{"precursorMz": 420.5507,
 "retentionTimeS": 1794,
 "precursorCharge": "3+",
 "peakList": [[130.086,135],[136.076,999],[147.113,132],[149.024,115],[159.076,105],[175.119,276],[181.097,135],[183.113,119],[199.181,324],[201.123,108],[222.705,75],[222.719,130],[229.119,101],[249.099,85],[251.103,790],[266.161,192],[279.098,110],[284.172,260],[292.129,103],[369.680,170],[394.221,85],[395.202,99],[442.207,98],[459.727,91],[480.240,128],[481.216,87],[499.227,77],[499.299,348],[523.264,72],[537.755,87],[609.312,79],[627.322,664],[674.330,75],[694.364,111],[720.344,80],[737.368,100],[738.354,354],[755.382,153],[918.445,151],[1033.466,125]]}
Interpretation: ILDYQSQQHK - confident
Modified residues: none | Molecular formula: C55H86N16O18 | Monoisotopic mass: 1258.6306 Da | Error: -0.3 ppm | Protein: Acyl-coenzyme A oxidase (KK1_033226, A0A151RRP6) | Residues: 370-379 | Protein's organism: Cajanus cajan | Specificity: one end was not made by the enzyme | Residues the ladder does not order: S6-Q8
Interpreted peaks:
mz,ion
136.076,Imm-Y
251.103,DY-CO internal
627.322,y5
738.354,y6-NH3
199.181,a2
284.172,y2
266.161,y2-H2O
369.680,y6-NH3++
755.382,y6
918.445,y7
130.086,y1-NH3
147.113,y1
1033.466,y8
279.098,DY internal
201.123,LD-CO internal
292.129,YQ internal
229.119,LD internal
737.368,y6-H2O
395.202,y3-NH3
459.727,y7++
481.216,SQQH internal
394.221,y3-H2O
609.312,y5-H2O
523.264,y4-NH3

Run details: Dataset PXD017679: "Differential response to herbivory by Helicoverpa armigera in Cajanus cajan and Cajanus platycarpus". The sample derives from Cajanus cajan. Experimental condition: material: leaf. Protein cleavage by trypsin. The spectra were recorded on Q Exactive HF.